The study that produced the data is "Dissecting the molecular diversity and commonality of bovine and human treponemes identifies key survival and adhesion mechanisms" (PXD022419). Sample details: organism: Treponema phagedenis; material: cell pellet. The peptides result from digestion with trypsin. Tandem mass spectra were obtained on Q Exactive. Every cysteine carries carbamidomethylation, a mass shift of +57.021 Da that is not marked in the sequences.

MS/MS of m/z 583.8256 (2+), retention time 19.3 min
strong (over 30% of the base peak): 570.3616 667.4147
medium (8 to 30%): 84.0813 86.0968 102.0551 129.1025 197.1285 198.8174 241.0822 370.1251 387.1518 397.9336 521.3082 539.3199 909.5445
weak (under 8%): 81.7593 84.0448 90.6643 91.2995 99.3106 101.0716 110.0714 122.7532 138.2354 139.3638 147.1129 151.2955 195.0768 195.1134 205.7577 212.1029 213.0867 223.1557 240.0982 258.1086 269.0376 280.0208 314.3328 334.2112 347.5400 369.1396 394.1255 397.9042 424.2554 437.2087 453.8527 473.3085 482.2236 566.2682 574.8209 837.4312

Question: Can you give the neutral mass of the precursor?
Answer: The m/z less the proton mass (1.00728), all multiplied by 2, is 1165.637 Da.

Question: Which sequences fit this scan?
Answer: QEELPPPTKK (firm, 99%)

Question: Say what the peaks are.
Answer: 84.04 imm. E-18, 84.08 imm. K-17, 86.10 imm. L/I, 101.07 a1, 102.06 imm. E, 129.10 y1-18, 147.11 y1, 195.11 PP internal, 240.10 b2-18, 241.08 b2-17, 258.11 b2, 334.21 y6^2+, 369.14 b3-18, 370.13 b3-17, 387.15 b3, 424.26 PPTK internal, 473.31 y4, 482.22 b4-18, 521.31 PPPTK internal, 570.36 y5, 574.82 p-18^2+, 667.41 y6, 909.54 y8

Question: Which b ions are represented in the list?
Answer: b2 and b3.

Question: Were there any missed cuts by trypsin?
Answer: Missed after K9; count 1.

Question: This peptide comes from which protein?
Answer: Peptidyl-prolyl cis-trans isomerase (fkpA, A0A0B7GQY3, Treponema phagedenis), residues 48 to 57 (other genes whose proteins hold it: 1).